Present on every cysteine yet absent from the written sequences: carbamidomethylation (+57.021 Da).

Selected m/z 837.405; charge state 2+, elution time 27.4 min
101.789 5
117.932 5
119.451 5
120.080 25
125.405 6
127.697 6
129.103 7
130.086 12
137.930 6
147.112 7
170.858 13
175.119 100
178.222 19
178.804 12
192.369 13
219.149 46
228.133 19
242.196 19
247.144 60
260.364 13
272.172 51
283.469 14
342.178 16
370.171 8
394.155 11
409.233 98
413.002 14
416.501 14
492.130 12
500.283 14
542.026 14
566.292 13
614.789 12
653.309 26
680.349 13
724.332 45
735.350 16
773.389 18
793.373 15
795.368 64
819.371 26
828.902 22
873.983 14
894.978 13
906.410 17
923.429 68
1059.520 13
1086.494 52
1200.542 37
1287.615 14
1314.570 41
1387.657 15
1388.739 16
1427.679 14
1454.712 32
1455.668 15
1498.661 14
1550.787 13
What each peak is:
120.080,imm. F
175.119,y1
219.149,a2
228.133,int(LN)
247.144,b2
272.172,y2
342.178,int(LNN)
409.233,y3
653.309,y5
724.332,y6
795.368,y7
828.902,p-NH3++
906.410,y8-NH3
923.429,y8
1086.494,y9
1200.542,y10
1314.570,y11
1427.679,y12
Proposed peptides:
1) VFLNNYQAAEDHPR: 0.99
Mods: none
Molecular formula: C74H108N22O23
Monoisotopic mass: 1672.7958 Da
Matched intensity: 60%
Backbone bonds with an ion: 11 of 13
Observed mass: 1672.795 Da

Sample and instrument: Sample details: run type: standard. Fragmentation | HCD. The peptides are synthetic standards.